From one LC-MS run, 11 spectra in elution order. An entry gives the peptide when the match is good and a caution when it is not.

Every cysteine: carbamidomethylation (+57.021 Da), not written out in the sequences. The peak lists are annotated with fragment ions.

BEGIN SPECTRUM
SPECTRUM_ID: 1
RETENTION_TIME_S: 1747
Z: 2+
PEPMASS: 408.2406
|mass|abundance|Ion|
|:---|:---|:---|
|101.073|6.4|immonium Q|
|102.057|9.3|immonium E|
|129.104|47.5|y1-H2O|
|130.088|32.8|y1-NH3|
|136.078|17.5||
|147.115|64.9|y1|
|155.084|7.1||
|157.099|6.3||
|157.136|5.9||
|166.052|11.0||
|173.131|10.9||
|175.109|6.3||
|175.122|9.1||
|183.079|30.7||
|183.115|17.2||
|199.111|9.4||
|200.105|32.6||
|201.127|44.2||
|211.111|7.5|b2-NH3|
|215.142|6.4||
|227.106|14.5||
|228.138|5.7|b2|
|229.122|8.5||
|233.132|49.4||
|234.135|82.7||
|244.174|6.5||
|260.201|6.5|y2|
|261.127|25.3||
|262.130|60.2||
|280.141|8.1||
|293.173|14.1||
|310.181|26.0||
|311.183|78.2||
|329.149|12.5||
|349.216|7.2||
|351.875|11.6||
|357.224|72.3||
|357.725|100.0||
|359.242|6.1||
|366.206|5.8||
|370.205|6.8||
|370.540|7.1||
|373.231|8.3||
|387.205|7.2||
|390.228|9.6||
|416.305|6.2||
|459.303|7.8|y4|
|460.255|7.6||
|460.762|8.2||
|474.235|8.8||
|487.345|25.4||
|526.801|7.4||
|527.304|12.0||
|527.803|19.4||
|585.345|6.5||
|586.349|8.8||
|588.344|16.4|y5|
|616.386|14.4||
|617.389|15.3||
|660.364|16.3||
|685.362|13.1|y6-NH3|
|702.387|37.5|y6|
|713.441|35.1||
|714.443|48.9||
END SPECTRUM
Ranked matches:
- INEAQLK (prob. 0.80)
- LNDINVK (prob. 0.10)

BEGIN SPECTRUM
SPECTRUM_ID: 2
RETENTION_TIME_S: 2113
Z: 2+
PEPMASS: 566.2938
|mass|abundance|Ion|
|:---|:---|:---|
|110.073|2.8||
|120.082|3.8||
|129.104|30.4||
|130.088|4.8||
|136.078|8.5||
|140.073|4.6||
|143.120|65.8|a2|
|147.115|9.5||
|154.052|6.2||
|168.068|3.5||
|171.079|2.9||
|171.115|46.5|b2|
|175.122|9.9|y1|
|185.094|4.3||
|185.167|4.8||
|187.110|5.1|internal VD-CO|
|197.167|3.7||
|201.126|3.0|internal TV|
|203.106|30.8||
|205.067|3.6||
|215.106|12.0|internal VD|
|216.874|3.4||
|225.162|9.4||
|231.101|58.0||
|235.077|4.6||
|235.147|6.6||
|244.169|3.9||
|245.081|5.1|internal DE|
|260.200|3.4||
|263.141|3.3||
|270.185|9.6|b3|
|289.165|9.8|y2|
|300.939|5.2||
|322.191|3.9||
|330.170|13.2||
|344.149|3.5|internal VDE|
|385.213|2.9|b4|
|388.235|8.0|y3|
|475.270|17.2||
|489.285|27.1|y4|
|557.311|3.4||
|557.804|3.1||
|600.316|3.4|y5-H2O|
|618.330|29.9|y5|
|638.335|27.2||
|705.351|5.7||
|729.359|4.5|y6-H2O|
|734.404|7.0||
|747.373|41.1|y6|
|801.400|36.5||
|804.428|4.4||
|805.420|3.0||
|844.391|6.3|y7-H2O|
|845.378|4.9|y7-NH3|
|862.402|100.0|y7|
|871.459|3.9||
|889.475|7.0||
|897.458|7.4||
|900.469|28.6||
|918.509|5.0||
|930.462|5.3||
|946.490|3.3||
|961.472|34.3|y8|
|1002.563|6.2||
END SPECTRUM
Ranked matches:
- GLVDEETVNR (prob. 0.99)
Modified residues: none
Calculated mass: 1130.5568 Da
Residues whose order the peaks leave open: G1-L2
Likely also present: TEVYYGGVSR/2 at m/z 565.79, with 231.10 is b2 | 330.17 is b3 | 475.27 is y5 | 638.34 is y6 | 801.40 is y7 | 900.47 is y8

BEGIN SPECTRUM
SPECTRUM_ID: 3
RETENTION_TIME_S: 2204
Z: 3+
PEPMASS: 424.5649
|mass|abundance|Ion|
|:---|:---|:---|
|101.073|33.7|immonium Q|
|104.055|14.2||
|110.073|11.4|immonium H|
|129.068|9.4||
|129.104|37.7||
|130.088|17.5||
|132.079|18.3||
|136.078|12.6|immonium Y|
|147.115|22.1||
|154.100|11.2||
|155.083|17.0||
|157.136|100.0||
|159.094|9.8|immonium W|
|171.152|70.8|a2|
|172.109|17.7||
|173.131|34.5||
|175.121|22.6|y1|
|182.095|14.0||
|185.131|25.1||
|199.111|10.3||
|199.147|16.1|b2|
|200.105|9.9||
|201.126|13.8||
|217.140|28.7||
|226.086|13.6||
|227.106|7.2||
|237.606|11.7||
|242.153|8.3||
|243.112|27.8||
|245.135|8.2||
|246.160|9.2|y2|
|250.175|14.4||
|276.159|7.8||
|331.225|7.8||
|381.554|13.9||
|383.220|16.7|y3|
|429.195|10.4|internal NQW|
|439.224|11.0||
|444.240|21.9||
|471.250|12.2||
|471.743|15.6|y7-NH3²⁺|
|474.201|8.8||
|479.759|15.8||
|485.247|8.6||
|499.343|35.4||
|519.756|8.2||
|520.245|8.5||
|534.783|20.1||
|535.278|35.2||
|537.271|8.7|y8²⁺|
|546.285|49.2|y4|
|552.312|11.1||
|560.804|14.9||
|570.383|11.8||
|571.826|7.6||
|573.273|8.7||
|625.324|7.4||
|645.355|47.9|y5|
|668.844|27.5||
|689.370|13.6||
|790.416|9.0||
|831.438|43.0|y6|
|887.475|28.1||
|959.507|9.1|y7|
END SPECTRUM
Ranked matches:
- VVNQWVYHAR (prob. 0.99)
Modified residues: none
Calculated mass: 1270.6571 Da
Residues whose order the peaks leave open: none

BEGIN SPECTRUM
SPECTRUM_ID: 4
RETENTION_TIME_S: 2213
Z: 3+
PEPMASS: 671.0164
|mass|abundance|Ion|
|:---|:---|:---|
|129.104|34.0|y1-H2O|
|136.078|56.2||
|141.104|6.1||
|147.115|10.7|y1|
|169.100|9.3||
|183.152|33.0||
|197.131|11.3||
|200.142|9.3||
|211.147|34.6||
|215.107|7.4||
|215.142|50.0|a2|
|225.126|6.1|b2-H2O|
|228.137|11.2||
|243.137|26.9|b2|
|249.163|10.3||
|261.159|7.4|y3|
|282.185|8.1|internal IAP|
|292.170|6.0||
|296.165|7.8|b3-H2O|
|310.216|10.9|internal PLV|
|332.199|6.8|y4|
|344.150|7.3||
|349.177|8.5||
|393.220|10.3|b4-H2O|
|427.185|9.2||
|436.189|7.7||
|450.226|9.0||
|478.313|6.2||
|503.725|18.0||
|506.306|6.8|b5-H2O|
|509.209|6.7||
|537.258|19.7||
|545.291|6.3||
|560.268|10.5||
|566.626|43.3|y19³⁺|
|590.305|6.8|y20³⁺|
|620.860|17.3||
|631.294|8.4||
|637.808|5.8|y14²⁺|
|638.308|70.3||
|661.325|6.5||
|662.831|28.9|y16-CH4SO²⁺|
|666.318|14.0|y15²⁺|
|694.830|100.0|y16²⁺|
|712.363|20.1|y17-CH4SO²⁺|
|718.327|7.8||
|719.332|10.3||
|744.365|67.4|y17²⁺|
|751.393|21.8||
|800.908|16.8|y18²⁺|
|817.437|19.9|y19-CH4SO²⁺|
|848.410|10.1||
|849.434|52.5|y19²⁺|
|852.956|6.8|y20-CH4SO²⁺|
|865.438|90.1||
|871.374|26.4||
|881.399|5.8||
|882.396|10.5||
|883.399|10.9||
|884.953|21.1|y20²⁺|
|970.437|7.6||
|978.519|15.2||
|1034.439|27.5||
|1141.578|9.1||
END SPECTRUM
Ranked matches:
- EIAPLVGGGGGGRPDM[+15.9949]AQAGGK (prob. 0.90)
Modified residues: oxidation on M16
Calculated mass: 2009.9953 Da
Residues whose order the peaks leave open: E1-I2, G9-Q18

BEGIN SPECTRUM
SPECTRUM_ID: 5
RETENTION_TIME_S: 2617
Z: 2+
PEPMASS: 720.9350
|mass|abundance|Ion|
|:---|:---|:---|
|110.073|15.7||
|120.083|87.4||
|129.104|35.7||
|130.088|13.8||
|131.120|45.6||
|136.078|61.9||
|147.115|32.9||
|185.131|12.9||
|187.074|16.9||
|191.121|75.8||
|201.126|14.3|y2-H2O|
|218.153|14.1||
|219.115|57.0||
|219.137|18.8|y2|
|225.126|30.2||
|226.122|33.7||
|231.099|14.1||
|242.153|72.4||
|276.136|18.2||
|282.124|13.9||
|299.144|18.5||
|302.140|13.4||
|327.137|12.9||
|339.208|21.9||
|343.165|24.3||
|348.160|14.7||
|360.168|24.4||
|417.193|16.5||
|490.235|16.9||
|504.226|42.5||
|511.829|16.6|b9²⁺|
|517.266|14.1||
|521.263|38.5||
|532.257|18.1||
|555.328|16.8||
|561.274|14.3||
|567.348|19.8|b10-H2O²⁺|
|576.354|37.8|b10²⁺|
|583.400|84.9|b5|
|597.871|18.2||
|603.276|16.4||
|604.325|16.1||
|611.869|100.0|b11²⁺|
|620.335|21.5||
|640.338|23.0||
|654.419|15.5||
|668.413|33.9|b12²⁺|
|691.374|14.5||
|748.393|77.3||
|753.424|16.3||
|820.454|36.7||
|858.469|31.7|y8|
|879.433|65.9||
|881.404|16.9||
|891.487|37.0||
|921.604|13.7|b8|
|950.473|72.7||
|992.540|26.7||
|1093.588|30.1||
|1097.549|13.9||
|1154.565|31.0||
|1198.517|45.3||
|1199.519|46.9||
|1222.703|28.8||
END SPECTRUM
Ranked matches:
- KKQVVPQLTEALS (prob. 0.90)
Modified residues: none
Calculated mass: 1439.8348 Da
Residues whose order the peaks leave open: K1-V5, P6-L8
Likely also present: AFETTASLVGSTEK/2 at m/z 720.87, with 147.12 is y1 | 219.12 is b2 | 348.16 is b3 | 521.26 is y5 | 620.34 is y6 | 820.45 is y8 | 891.49 is y9 | 992.54 is y10 | 1093.59 is y11

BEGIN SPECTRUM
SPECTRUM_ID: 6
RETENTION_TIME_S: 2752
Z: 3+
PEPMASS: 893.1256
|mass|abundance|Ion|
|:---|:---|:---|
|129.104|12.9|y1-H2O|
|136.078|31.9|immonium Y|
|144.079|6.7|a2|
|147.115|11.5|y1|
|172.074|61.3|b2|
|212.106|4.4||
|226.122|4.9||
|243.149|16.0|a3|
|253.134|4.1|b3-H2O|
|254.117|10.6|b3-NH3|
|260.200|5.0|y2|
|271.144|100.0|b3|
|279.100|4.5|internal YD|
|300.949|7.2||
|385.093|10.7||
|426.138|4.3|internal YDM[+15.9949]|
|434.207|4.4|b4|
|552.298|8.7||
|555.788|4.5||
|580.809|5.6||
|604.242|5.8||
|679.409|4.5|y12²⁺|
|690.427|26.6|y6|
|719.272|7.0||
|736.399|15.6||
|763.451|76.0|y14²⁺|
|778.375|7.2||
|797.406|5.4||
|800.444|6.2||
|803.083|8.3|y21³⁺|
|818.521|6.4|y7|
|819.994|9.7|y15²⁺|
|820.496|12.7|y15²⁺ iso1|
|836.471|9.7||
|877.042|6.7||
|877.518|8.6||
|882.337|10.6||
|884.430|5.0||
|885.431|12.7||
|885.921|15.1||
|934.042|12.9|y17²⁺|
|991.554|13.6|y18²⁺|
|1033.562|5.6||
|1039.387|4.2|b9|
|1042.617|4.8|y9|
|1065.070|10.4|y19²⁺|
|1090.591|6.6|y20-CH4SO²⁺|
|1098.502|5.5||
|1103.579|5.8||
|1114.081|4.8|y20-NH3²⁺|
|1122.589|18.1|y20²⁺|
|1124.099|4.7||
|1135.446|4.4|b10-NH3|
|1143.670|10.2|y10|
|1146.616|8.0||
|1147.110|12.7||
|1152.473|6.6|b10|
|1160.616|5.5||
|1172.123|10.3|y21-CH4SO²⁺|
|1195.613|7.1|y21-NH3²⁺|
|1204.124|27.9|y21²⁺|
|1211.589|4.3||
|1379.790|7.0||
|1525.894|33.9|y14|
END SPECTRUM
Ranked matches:
- NGVYDM[+15.9949]DNNIPATITSHKPGYLIK (prob. 0.99)
Modified residues: oxidation on M6
Calculated mass: 2676.3218 Da
Residues whose order the peaks leave open: N1-G2, P11-A12, T13-I14, S16-H17, P19-L22

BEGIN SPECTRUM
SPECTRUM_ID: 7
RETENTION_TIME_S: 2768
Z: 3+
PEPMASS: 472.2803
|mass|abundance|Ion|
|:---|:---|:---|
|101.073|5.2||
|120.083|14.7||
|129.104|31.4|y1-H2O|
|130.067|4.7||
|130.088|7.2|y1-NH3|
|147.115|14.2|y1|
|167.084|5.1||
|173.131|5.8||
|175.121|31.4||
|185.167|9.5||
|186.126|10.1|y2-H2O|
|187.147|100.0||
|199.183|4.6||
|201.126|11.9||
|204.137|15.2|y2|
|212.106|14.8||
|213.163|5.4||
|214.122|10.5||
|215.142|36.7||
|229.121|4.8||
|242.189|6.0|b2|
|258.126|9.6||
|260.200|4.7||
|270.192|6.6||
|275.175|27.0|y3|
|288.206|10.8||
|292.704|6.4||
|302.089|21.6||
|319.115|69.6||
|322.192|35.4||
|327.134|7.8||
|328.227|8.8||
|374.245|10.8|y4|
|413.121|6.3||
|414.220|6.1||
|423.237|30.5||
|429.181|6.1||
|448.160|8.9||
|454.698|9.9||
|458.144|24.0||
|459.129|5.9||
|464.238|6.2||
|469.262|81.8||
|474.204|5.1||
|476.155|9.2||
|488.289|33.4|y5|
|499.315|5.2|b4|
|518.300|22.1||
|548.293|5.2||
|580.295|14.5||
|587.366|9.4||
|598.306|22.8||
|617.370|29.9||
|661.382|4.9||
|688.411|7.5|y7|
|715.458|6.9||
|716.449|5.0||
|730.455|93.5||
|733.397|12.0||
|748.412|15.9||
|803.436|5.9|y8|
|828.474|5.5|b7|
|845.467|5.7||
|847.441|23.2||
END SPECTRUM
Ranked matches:
- LKAWIDTVNVAGK (prob. 0.90)
Modified residues: none
Calculated mass: 1413.7980 Da
Residues whose order the peaks leave open: L1-K2, A3-W4
Likely also present: TILVTEIR/2 at m/z 472.80, with 175.12 is y1 | 215.14 is b2 | 288.21 is y2 | 328.23 is b3 | 518.30 is y4 | 617.37 is y5 | 730.46 is y6

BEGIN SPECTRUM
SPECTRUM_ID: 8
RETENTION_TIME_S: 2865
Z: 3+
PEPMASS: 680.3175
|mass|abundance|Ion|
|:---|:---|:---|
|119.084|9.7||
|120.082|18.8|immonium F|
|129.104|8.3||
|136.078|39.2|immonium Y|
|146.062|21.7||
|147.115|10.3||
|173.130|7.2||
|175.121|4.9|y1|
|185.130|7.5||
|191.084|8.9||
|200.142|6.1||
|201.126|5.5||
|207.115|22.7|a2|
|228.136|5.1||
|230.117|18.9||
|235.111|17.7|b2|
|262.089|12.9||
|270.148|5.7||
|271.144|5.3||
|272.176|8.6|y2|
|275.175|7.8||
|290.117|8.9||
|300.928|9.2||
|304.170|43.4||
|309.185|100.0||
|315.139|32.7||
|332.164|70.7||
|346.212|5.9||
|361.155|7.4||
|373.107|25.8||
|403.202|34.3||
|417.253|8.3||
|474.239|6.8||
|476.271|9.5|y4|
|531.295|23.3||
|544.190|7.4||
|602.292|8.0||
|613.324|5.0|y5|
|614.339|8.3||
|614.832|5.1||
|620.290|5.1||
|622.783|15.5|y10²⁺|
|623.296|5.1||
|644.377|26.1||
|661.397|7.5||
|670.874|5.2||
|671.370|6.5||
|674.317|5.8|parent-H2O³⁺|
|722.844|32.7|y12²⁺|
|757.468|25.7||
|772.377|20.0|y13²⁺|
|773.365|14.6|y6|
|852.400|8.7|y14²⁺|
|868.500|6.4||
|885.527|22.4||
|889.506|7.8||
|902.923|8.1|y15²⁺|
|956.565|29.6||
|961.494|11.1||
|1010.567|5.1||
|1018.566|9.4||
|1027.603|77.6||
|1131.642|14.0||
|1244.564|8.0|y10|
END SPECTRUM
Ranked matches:
- YATCVSINDEICHGFPR (prob. 0.99)
Modified residues: only the fixed ones
Calculated mass: 2037.9037 Da
Residues whose order the peaks leave open: Y1-A2, S6-I7, N8-I11, G14-F15

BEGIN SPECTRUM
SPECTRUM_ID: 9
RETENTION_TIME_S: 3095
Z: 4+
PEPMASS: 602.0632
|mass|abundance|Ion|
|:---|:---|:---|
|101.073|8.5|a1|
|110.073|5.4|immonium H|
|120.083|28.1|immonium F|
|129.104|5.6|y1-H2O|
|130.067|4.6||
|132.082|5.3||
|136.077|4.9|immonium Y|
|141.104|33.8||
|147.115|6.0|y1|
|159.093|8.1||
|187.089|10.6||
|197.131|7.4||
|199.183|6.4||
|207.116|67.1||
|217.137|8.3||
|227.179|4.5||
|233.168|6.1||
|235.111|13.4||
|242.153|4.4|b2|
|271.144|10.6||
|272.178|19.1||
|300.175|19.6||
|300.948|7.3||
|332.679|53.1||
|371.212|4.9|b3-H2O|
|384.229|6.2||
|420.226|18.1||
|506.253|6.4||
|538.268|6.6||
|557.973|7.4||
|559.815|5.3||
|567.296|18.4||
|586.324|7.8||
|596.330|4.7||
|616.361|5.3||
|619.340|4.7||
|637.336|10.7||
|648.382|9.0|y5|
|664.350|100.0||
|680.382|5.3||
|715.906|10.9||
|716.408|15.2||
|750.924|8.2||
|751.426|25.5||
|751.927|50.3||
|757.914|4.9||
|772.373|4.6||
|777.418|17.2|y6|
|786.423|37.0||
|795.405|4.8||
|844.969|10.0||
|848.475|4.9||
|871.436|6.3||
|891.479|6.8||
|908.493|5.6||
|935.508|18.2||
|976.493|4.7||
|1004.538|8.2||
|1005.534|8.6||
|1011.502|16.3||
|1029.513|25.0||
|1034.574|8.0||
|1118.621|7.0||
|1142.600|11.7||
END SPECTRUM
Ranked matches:
- QLFLETLHYHTMNEPQYLK (prob. 0.60)

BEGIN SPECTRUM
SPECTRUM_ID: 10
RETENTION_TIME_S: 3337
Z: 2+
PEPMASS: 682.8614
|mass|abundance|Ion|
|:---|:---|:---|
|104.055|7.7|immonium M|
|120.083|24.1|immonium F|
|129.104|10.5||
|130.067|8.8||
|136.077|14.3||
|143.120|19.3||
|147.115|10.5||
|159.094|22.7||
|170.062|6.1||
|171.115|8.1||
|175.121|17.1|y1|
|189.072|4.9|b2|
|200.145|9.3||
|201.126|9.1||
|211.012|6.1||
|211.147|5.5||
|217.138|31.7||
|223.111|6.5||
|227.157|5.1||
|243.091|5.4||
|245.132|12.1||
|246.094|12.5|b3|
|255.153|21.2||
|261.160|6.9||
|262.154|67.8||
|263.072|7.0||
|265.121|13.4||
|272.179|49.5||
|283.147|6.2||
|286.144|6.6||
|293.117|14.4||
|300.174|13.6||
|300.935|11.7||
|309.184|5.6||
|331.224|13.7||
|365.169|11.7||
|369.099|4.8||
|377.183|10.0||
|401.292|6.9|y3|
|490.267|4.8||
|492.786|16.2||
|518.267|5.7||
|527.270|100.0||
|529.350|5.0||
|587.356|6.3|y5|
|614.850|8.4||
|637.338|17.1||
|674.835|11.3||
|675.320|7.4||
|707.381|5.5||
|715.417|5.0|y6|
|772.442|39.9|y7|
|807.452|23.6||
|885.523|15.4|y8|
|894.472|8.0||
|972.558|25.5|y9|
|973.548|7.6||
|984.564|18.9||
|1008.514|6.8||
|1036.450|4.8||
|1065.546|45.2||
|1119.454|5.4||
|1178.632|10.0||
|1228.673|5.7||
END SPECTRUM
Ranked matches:
- MGGFSLGQADILR (prob. 0.99)
Modified residues: none
Calculated mass: 1363.6918 Da
Residues whose order the peaks leave open: M1-G2, A9-D10

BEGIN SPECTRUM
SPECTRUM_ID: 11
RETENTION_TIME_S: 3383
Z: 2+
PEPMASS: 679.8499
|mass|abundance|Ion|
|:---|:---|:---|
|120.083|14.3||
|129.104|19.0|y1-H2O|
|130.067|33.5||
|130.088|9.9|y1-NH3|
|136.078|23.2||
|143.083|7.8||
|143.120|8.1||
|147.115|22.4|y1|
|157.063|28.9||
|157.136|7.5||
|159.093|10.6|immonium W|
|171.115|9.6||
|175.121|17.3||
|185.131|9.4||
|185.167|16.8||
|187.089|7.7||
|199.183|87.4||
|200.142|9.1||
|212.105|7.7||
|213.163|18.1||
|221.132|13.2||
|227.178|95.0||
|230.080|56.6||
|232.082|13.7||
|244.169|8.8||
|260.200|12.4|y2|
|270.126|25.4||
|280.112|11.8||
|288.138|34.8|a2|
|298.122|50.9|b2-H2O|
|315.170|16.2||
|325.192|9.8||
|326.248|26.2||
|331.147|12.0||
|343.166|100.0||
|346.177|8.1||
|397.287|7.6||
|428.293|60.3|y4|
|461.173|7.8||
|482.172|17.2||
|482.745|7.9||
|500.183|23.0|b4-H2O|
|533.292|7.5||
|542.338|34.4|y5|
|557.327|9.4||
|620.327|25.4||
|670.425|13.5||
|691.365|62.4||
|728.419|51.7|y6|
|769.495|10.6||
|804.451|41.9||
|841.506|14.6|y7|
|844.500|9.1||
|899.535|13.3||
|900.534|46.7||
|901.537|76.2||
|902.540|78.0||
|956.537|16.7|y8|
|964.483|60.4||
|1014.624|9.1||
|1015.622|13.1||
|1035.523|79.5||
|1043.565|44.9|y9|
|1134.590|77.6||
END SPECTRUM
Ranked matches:
- EWSDLWNPALK (prob. 0.99)
Modified residues: none
Calculated mass: 1357.6667 Da
Residues whose order the peaks leave open: E1-W2, P8-A9

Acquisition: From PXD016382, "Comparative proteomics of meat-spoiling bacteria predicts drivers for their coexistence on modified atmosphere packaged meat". Five meat-spoiling bacteria (Brochothrix thermosphacta and four lactic acid bacteria of the genera Carnobacterium and Leuconostoc) were grown in a meat simulation medium under constant aeration with air, 100% N2, 30% CO2/70% O2 or 30% CO2/70% N2. The study asks how oxygen and carbon dioxide reshape each species' proteome, using label-free quantitative proteomics of exponential-phase cells from triplicate cultures. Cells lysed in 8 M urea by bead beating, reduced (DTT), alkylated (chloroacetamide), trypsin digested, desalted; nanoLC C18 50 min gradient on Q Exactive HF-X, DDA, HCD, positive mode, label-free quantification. Sample conditions: material: bacterial cells; medium: meat simulation medium; time: exponential growth phase. The digestion used trypsin. Tandem mass spectra were obtained on Q Exactive HF-X by means of HCD fragmentation.